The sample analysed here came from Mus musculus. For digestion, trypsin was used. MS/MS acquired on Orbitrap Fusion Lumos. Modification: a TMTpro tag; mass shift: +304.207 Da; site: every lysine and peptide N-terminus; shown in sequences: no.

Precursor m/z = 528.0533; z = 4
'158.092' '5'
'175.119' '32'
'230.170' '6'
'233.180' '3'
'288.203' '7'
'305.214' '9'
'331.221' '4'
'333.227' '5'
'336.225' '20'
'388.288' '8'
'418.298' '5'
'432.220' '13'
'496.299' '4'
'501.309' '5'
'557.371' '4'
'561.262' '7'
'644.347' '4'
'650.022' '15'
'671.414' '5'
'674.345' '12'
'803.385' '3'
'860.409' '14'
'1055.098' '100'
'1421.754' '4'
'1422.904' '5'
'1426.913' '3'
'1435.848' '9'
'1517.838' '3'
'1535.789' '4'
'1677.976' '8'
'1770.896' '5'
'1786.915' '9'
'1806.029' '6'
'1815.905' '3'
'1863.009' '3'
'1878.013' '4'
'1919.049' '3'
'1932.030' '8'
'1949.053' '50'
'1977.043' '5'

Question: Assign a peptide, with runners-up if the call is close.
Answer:
* IRNEKGEIEQER [99%]

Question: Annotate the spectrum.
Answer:
175.119,y1
432.220,y3
561.262,y4
674.345,y5
803.385,y6
860.409,y7
1421.754,y9
1535.789,y10
418.298,b1
1435.848,b7
1677.976,b9
1806.029,b10
158.092,y1-NH3
557.371,b2-NH3
671.414,b3-NH3
1055.098,precursor 2+
305.214,whole tag

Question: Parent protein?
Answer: Plasma membrane calcium-transporting ATPase 2 (Atp2b2, Q9R0K7), residues 721 to 732; it is shared, with other genes numbering 2.

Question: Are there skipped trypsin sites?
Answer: Yes, 2: after R2 and K5.